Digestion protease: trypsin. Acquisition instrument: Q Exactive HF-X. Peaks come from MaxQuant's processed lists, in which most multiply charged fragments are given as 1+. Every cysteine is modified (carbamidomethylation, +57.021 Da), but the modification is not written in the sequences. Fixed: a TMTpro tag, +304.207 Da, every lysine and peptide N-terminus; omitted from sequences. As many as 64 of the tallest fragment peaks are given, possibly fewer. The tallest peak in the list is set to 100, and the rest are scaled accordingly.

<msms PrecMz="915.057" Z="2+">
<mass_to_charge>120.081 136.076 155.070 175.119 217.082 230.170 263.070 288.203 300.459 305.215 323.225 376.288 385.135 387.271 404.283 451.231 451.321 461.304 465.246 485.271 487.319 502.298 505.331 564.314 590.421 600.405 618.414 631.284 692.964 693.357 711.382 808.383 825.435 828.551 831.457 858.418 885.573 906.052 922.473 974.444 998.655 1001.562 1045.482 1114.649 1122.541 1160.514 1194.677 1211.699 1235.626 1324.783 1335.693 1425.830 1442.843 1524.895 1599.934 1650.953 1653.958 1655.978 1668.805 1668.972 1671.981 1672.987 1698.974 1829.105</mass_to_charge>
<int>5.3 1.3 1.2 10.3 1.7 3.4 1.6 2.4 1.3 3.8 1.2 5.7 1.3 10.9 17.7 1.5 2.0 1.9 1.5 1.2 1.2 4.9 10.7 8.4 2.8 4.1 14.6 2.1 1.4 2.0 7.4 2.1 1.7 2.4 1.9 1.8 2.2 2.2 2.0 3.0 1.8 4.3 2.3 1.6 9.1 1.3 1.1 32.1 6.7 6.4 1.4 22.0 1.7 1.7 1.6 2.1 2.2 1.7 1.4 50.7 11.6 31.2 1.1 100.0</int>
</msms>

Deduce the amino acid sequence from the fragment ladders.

A precursor at m/z 915.057 with charge 2+ means a neutral mass of 1828.099 Da.

y series, read from the C-terminus, starting from water plus a proton (19.018):
y1 175.119: +156.101 = R
y2 288.203: +113.084 = L/I
y3 387.271: +99.068 = V
y4 502.298: +115.027 = D
y? 831.457: +329.159 = a stretch that the mass alone does not identify
y? 1001.562: +170.105 = perhaps A + V, or G + L/I (order unknown)
y? 1114.649: +113.087 = L/I
y? 1211.699: +97.050 = P
y? 1324.783: +113.084 = L/I
y? 1425.830: +101.047 = T
Gap between the last y ion and the whole peptide (MH+): 403.28 = V with the terminal +304.21

b series, N-terminal residue first, counted from a proton (1.007):
b1 404.283: +403.276 = V with the terminal +304.21
b2 505.331: +101.048 = T
b3 618.414: +113.083 = L/I
b5 828.551: +210.137 = perhaps L/I + P (order unknown)
b6 885.573: +57.022 = G
b7 998.655: +113.082 = L/I
b? 1442.843: +444.188 = a stretch that the mass alone does not identify
Subtracting water and the last b ion from MH+: 368.25 = a stretch that the mass alone does not identify

That gives VTLPLGL{329.159}DVLR; these steps do not settle the rest. Leu and Ile weigh the same, so both are written L.

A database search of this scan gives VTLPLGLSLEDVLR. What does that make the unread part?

Gap 329.159 -> SLE (329.159)
The peptide's calculated mass is 1828.099 Da.

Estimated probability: 0.99
Fragment matches: prec = 1829.105, y11 = 1211.699, y13 = 1425.830, b1 = 404.283, b3 = 618.414, y3 = 387.271, b2 = 505.331, y1 = 175.119, y12 = 1324.783, a1 = 376.288, y4 = 502.298, y9 = 1001.562, b3-H2O = 600.405, intact tag = 305.215, a3 = 590.421, y2 = 288.203, b5 = 828.551, prec-H2O²⁺ = 906.052, b6 = 885.573, y7 = 831.457, b7 = 998.655, b11 = 1442.843, y10 = 1114.649, b2-H2O = 487.319, y4-NH3 = 485.271, y11-NH3 = 1194.677